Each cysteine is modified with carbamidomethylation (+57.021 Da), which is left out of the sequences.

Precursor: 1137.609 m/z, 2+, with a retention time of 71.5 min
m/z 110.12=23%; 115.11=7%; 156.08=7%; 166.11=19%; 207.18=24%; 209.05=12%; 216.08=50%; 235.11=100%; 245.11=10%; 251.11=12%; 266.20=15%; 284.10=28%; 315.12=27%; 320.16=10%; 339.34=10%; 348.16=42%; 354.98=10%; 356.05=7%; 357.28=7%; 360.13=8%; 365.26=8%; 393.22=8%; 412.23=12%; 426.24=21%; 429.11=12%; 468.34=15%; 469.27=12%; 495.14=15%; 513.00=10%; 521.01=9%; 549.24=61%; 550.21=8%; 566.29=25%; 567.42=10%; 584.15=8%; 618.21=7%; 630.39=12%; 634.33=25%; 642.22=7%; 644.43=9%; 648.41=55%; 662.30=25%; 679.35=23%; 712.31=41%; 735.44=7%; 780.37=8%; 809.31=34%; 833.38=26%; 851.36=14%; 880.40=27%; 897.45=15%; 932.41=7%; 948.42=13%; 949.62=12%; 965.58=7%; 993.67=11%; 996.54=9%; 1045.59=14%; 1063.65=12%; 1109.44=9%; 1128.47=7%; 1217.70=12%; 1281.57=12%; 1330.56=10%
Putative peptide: TNVPHIFAIGDIVGQPM(+15.99)LAHK
Match confidence: near certain, 99%
Mods: oxidation on M17
Molecular formula: C103H164N28O28S
Intensity explained: 41%
Backbone bonds with an ion: 14 of 20
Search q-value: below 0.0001
Order not fixed by the main ion series: T1-N2, G10-D11, G14-Q15, P16-M17, L18-A19, H20-K21
Peak labels: 110.12 is imm(H), 216.08 is b2, 266.20 is y2-H2O, 284.10 is y2, 315.12 is b3, 412.23 is b4, 468.34 is y4, 549.24 is b5, 550.21 is b5 isotope, 634.33 is a6, 644.43 is b6-H2O, 662.30 is b6, 712.31 is y6, 809.31 is b7, 880.40 is b8, 897.45 is y8, 932.41 is y17++, 965.58 is a9, 996.54 is y9, 1109.44 is y10, 1128.47 is p-H2O++, 1281.57 is y12

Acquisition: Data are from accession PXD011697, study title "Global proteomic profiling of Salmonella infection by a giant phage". This sample is of Salmonella phage SPN3US origin. Sample conditions: material: cells; medium: M9CA medium with glucose. Protease for the digest: trypsin. Recorded on Orbitrap Fusion Lumos. Fragment m/z values are accurate only to about 0.5.